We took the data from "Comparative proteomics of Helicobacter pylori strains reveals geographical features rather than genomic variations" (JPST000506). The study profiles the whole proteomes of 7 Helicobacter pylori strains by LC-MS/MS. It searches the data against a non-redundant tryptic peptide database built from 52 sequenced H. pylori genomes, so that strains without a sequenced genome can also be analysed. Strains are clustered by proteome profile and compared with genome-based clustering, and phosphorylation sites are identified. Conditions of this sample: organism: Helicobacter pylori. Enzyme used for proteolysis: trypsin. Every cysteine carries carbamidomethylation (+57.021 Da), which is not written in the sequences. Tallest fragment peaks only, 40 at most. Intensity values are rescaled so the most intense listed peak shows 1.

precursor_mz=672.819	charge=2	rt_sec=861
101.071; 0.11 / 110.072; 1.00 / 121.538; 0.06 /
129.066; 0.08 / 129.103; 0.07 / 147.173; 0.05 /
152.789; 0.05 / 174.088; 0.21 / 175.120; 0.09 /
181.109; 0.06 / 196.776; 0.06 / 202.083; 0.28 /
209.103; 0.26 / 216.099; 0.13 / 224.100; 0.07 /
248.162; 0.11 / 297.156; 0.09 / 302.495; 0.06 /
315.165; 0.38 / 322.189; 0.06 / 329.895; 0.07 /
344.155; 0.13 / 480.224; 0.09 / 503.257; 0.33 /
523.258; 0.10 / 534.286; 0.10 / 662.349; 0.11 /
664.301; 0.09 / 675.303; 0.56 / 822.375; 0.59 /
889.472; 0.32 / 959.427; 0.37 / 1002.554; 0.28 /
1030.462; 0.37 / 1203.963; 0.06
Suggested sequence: NSIAHFGDQAER - 0.99
Elemental formula: C56H85N19O20
Explained intensity: 74%
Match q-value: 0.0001
Measured neutral mass: 1343.623 Da
Order not fixed by the main ion series: N1-S2, G7-D8, Q9-E11
Peak labels: Q immonium (101.071), H immonium (110.072), a2 (174.088), y1 (175.120), int. AH-CO (181.109), b2 (202.083), int. AH (209.103), b3-H2O (297.156), b3 (315.165), int. IAH (322.189), y8^2+ (480.224), y4 (503.257), b5 (523.258), prec-NH3^2+ (664.301), y6 (675.303), y7 (822.375), y8 (959.427), y9 (1030.462)